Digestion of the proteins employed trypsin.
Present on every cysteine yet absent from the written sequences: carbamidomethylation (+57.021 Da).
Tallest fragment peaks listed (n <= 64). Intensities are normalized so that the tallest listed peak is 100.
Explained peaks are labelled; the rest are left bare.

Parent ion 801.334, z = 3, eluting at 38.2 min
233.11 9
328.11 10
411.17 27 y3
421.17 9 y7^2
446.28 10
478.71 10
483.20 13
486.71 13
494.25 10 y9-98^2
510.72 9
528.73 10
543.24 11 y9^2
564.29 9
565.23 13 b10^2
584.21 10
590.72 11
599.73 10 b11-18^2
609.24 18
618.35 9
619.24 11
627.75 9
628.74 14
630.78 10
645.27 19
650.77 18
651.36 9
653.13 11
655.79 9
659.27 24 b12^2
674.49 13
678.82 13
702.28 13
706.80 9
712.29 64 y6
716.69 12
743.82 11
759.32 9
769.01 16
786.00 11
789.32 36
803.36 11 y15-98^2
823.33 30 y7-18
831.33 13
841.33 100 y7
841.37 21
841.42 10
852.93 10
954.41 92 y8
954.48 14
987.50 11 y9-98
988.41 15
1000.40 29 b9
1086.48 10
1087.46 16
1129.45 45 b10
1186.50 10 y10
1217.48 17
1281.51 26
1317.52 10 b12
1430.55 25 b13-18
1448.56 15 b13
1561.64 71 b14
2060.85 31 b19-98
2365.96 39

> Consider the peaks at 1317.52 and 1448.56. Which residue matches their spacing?
Gap of 131.04 observed, consistent with residue mass 131.04 for methionine (M).

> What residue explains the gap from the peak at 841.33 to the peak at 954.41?
Taking the difference yields 113.08, in agreement with leucine or isoleucine (L/I), residue mass 113.08.

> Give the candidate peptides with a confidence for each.
  DHFGLEGDEESTMLEDSVS(+79.97)PK, probability 0.98

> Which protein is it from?
Talin-1 (TLN1, Q9Y490), residues 407 to 427.

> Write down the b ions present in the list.
b9, b10, b12, b13 and b14.

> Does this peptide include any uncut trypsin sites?
Missed cleavages: none.

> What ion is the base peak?
The m/z 841.33 peak is y7, meaning the last 7 residues (EDSVSPK), charge 1+.